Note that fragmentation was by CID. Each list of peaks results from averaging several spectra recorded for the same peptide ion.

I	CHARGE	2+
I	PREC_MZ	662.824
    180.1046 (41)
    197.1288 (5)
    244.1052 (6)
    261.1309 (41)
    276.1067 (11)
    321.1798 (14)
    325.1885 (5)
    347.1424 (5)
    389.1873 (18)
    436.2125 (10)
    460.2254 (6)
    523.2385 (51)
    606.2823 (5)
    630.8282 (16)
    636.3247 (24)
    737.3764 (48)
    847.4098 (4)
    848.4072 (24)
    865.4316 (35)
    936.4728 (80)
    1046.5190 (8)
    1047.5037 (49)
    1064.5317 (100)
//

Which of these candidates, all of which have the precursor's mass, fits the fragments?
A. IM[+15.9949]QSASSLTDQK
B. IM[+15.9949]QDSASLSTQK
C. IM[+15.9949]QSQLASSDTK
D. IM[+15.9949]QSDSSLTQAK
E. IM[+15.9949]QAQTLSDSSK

It's E: IM[+15.9949]QAQTLSDSSK.

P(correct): 99%
Annotated peaks:
ion	m/z
y3	321.1798
y4	436.2125
y5	523.2385
y6	636.3247
y7	737.3764
y8	865.4316
y9	936.4728
y10	1064.5317
y11++	606.2823
b2	261.1309
b3	389.1873
b4	460.2254
y8-H2O	847.4098
y8-NH3	848.4072
y10-H2O	1046.5190
y10-NH3	1047.5037
b2-CH4SO	197.1288
b3-CH4SO	325.1885
precursor-CH4SO++	630.8282
int M[+15.9949]Q	276.1067
int M[+15.9949]QA	347.1424